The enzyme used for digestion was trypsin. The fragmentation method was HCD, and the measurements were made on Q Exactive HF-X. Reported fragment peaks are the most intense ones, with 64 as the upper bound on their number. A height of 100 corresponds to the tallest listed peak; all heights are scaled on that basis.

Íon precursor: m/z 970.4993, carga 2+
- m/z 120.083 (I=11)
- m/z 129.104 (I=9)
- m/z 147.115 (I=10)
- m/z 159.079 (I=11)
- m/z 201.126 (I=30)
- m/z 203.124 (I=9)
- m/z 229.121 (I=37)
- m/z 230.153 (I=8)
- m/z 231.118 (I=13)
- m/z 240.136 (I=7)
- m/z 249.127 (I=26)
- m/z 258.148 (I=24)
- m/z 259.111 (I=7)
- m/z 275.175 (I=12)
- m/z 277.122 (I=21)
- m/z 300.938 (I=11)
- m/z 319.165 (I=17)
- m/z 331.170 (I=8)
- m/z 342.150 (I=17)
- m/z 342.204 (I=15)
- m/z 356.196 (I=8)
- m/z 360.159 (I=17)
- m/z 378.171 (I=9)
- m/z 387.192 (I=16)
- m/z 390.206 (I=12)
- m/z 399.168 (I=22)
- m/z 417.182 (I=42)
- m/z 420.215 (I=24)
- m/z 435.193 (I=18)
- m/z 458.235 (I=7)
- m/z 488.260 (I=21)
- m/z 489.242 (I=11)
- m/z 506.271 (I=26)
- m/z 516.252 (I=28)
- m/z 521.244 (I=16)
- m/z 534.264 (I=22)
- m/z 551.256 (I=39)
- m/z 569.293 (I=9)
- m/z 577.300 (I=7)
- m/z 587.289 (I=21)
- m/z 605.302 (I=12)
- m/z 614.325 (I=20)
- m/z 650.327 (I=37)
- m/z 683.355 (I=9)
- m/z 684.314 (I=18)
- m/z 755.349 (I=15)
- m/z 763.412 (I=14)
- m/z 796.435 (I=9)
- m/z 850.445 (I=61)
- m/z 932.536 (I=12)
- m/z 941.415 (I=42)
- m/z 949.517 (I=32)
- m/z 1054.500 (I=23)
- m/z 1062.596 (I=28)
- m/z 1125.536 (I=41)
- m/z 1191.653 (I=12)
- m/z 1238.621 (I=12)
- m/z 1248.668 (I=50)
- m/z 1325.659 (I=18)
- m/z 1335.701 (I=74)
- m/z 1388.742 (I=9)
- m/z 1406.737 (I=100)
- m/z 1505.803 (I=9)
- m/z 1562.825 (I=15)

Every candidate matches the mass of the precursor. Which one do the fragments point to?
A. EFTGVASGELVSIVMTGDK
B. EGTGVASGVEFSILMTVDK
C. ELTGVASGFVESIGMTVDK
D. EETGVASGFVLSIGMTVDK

A
Number of matched b and y ions: 19 for A, 1 for B, 4 for C and 5 for D.

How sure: secure
Identified fragments:
1406.737  y14+
1335.701  y13+
850.445  y8+
1248.668  y12+
417.182  b4-H2O+
551.256  y5+
650.327  y6+
949.517  y9+
201.126  int SI
516.252  b5-H2O+
1062.596  y10+
249.127  a2+
506.271  a5+
420.215  y4+
258.148  int TGV
534.264  b5+
587.289  b6-H2O+
277.122  b2+
435.193  b4+
360.159  b3-H2O+
319.165  y3+
387.192  int SGEL
1562.825  y16+
763.412  y7+
231.118  int VM
605.302  b6+
1191.653  y11+
120.083  F immonium
159.079  int TG
147.115  y1+
129.104  y1-H2O+
1505.803  y15+
203.124  int VM-CO
378.171  b3+
259.111  b2-H2O+
240.136  int TGV-H2O
Likely also present: DILSNASIALGEAYMDQK (2+), giving b2+ 229.121, y2+ 275.175, y3+ 390.206, y4+ 521.244, b6+ 614.325, y5+ 684.314, y6+ 755.349, y8+ 941.415, y9+ 1054.500, y10+ 1125.536, y11+ 1238.621, y12+ 1325.659